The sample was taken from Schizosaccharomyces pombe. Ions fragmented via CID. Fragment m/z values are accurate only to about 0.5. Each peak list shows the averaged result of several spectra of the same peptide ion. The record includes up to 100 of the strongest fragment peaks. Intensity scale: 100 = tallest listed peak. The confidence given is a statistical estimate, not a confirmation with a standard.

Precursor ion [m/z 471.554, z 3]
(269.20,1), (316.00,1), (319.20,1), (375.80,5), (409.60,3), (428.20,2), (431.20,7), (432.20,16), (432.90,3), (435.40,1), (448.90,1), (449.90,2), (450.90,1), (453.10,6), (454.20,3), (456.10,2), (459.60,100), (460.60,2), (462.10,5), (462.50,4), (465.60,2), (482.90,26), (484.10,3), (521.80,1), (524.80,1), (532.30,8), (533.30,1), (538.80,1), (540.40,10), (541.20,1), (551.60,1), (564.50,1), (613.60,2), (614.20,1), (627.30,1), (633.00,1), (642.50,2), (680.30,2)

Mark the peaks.
375.80 (y6++); 432.20 (y7++ +I); 482.90 (y8++ +T); 540.40 (y9++ +D); 431.20 (b4-H2O); 532.30 (b5-H2O); 533.30 (b5-H2O M+1)

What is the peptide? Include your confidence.
EGFDTIHFFGDK
Confidence: very strong